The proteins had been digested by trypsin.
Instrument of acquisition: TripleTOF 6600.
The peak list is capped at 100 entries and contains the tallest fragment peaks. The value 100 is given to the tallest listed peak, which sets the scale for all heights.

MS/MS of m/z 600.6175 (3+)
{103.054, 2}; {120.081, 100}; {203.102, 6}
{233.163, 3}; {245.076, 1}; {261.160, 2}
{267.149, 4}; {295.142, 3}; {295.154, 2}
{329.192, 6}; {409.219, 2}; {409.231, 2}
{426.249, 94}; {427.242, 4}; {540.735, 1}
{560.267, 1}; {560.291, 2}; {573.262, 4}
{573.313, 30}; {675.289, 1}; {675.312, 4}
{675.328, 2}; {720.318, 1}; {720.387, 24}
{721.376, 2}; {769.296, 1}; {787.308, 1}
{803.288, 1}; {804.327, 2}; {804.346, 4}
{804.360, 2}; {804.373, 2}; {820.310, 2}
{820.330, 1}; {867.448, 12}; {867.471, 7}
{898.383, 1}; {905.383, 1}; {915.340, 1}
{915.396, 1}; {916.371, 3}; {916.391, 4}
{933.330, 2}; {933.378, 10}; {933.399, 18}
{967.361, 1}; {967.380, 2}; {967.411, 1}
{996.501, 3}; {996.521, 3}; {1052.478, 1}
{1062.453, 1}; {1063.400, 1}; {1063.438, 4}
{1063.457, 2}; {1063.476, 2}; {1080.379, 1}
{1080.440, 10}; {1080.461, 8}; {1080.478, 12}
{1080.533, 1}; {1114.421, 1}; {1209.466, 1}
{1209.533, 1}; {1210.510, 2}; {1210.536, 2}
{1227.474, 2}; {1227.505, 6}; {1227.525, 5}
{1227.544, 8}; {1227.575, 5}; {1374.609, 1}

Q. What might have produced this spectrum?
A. IFGNQDEEFFFPGPR
Confidence: very strong

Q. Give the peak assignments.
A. 120.081 -> imm F; 233.163 -> a2; 245.076 -> int(DE); 261.160 -> b2; 267.149 -> int(FF-CO); 295.142 -> int(FF); 329.192 -> y3; 409.219 -> y4-NH3; 426.249 -> y4; 560.291 -> b5; 573.313 -> y5; 675.312 -> b6; 720.387 -> y6; 804.346 -> b7; 867.448 -> y7; 915.396 -> b8-H2O; 916.371 -> b8-NH3; 933.399 -> b8; 996.501 -> y8; 1062.453 -> b9-H2O; 1063.438 -> b9-NH3; 1080.461 -> b9; 1209.533 -> b10-H2O; 1210.510 -> b10-NH3; 1227.525 -> b10; 1374.609 -> b11

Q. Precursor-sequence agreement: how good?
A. Against the calculated m/z of 600.6178, the error is -0.5 ppm.

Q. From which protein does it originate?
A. Vicilin Pis v 3.0101 (LOC107930549, A0A1U8LWA0), residues 520 to 534 (other genes whose proteins hold it: 1).

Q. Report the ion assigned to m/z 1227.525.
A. m/z 1227.525 = b10; the first 10 residues (IFGNQDEEFF), charge 1+.